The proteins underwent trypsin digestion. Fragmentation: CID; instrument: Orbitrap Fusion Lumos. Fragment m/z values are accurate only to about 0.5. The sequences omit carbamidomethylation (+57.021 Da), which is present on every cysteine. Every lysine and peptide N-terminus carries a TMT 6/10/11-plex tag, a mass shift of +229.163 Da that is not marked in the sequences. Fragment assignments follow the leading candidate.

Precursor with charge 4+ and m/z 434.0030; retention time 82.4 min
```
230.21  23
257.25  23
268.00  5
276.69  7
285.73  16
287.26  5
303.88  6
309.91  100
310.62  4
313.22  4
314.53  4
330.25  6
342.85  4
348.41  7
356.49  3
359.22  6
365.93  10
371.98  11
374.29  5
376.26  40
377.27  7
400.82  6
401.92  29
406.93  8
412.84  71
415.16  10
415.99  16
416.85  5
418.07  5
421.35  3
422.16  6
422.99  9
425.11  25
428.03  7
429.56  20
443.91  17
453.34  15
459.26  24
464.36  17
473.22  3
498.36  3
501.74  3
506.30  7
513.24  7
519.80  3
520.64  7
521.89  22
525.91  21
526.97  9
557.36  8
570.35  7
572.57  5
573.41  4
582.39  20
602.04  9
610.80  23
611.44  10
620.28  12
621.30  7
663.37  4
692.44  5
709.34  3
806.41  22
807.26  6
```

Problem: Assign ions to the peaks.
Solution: [(376.26, "y1 +K"), (257.25, "y2++ +H"), (570.35, "y3 +G"), (285.73, "y3++"), (464.36, "y4++ +K"), (309.91, "y4+++"), (521.89, "y5++ +D"), (557.36, "y6++ +A"), (459.26, "y8+++ +FN"), (506.30, "b2 +EF"), (620.28, "b3 +N"), (806.41, "b5 +AD"), (582.39, "b6++ +K"), (610.80, "b7++ +G"), (429.56, "p-H2O++++"), (377.27, "y1 isotope"), (807.26, "b5 isotope")]

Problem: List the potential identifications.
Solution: EFNADKGHK, 0.99

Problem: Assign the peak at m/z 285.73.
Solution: The ion y3++ accounts for m/z 285.73: the last 3 residues (GHK), charge 2+.

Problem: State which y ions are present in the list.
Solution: y1, y2, y3, y4, y5, y6 and y8.